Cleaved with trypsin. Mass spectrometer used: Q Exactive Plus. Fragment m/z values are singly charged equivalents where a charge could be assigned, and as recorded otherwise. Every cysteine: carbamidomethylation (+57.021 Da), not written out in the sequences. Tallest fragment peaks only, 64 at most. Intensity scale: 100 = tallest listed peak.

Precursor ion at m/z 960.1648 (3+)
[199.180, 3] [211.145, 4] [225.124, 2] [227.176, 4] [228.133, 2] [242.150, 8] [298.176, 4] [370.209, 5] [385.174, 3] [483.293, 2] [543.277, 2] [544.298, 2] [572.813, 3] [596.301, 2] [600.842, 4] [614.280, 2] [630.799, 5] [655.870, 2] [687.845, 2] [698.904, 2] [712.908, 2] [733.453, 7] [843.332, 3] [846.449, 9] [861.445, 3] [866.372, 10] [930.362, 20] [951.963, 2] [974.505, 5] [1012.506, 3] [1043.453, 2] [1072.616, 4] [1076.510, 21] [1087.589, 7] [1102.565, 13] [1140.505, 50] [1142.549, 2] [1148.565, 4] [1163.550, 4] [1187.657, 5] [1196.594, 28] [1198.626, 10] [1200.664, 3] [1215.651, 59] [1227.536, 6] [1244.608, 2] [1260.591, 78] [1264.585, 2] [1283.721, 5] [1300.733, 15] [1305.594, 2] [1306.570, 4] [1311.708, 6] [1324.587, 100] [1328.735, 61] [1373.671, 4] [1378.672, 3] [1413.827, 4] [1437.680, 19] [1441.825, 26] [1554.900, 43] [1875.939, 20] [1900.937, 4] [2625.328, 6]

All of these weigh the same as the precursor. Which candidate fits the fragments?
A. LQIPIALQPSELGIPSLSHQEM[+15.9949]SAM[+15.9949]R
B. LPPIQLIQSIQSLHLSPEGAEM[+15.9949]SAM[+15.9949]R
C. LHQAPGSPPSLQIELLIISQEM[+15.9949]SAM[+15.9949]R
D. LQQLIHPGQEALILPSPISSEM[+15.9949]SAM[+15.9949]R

Answer: D

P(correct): 0.99
Peak annotations: LI-CO internal 199.18; LP internal 211.15; b2-NH3 225.12; LI internal 227.18; b2 242.15; LPS internal 298.18; b3 370.21; b4 483.29; b10 2+ 572.81; PGQEAL internal 596.30; b12-H2O 2+ 655.87; y7 843.33; y8-CH4SO 866.37; y8 930.36; y9 1043.45; y10-CH4SO 1076.51; y10 1140.51; a11 1187.66; b11-NH3 1198.63; b11 1215.65; y11 1227.54; y12-CH4SO 1260.59; a12 1300.73; y12-H2O 1306.57; b12-NH3 1311.71; y12 1324.59; b12 1328.74; y13-CH4SO 1373.67; a13 1413.83; y13 1437.68; b13 1441.83; b14 1554.90